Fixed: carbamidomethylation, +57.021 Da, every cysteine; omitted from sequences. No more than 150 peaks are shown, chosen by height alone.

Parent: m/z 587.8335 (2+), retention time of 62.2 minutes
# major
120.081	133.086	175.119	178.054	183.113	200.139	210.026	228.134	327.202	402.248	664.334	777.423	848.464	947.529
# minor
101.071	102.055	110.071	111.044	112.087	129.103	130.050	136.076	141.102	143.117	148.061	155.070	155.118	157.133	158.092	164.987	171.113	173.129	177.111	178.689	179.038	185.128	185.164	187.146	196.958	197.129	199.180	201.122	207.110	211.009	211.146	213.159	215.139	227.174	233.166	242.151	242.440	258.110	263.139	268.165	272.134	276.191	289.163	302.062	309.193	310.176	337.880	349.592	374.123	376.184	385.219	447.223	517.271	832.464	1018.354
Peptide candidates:
- NLVAIFDINR | almost certain
Modifications: none | Formula: C53H87N15O15 | Monoisotopic mass: 1173.6506 Da | Matched intensity: 65% | Backbone bonds with an ion: 8 of 9 | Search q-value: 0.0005 | Neutral mass: 1173.652 Da | Peptide ends: one end was not made by the enzyme
Fragment assignments: 200.139 (a2), 848.464 (y7), 947.529 (y8), 402.248 (y3), 664.334 (y5), 120.081 (F immonium), 327.202 (b3), 228.134 (b2), 777.423 (y6), 175.119 (y1), 310.176 (b3-NH3), 157.133 (internal-AI-CO), 272.134 (y2-NH3), 213.159 (internal-LV), 517.271 (y4), 185.164 (internal-LV-CO), 185.128 (internal-AI), 143.117 (internal-VA-CO), 171.113 (internal-VA), 376.184 (internal-IFD), 158.092 (y1-NH3), 447.223 (internal-AIFD), 309.193 (b3-H2O), 385.219 (y3-NH3), 289.163 (y2), 112.087 (R-NH3 immonium)

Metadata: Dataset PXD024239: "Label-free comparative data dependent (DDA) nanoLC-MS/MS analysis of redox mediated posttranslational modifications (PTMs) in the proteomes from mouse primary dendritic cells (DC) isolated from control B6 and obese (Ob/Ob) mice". Origin (species): Mus musculus. The digesting enzyme was trypsin. For these measurements the instrument was Q Exactive HF.